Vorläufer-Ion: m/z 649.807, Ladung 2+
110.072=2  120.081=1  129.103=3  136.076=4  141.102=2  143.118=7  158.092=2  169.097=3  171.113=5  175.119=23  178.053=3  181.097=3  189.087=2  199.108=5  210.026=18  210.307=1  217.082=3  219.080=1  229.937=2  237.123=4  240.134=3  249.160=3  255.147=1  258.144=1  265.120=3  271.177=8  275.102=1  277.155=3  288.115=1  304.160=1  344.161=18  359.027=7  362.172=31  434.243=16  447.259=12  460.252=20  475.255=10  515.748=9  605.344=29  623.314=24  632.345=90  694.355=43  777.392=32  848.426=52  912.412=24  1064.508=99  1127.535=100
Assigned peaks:
  175.119 y_1 +R
  304.160 y_2 +E
  460.252 y_4 +GV
  623.314 y_5 +Y
  694.355 y_6 +A
  171.113 b_2 +AV
  258.144 b_3 +S
  158.092 y_1-17
  777.392 y_7-64
  848.426 y_8-64
  240.134 b_3-18
  143.118 a_2
  136.076 immonium Y
Peptide matches:
1. AVSEAM[Oxidation]AYGVER 0.99
Mods: oxidation on M6 | Elemental formula: C54H87N15O20S | Calculated mass: 1297.5973 Da | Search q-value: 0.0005 | Precursor neutral mass: 1297.599 Da

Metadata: Organism(s): Chlamydomonas reinhardtii. Experimental condition: material: isolated lipid droplets; treatment: nitrogen starvation; genotype: wild type. The protease used was trypsin. Analysis was carried out on Q Exactive HF.